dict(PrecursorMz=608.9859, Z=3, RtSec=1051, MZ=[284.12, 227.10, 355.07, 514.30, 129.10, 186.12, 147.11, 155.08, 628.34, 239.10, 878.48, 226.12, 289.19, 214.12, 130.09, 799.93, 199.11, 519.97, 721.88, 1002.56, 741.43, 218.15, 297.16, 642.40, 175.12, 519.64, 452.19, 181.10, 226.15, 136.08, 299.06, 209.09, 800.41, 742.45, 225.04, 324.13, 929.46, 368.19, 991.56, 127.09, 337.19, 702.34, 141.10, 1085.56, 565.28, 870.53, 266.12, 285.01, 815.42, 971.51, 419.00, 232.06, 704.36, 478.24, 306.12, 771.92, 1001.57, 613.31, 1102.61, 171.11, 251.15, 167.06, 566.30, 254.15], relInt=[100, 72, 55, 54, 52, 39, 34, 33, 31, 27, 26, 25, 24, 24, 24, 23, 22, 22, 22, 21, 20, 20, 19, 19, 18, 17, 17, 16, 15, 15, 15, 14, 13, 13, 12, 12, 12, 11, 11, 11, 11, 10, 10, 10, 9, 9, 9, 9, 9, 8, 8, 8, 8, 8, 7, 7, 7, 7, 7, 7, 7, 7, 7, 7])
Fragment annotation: y1 +K (147.11), y2 +A (218.15), y3 +A (289.19), y5 +PQ (514.30), y6 +N (628.34), y7 +I (741.43), y8 +H (878.48), y13 2+ (721.88), y15 2+ +GV (799.93), b2 +[Formyl]-TP (227.10), b3 +G (284.12), y1-H2O (129.10), y1-NH3 (130.09), y10-NH3 (1102.61), b2-H2O (209.09), a2 (199.11), internal PG-CO (127.09), internal PG (155.08), internal GVG (214.12), internal PQ (226.12), internal LH (251.15), internal PGV (254.15), internal PQA (297.16), internal GEH-H2O (306.12), internal GEH (324.13), internal PQAA (368.19), internal GEHQ (452.19)
First choice: [Formyl]-TPGVGEHQLHINPQAAK, probability 90%
PTMs: formylation on the N-terminus | Molecular formula: C79H125N25O25 | Intensity explained: 59% | Bonds covered: 10 of 16 | Precursor neutral mass: 1823.936 Da

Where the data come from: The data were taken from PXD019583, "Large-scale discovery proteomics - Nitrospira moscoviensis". Sample origin: Nitrospira moscoviensis. Sample conditions: strain: M-1; genome: NZ_CP011801.1; material: cells; medium: NOB mineral salts medium with nitrite; setting: membrane bioreactor, steady state; extract: membrane protein fraction (DDM solubilised). Peptides were produced with trypsin as the protease. Instrument for these spectra: Q Exactive.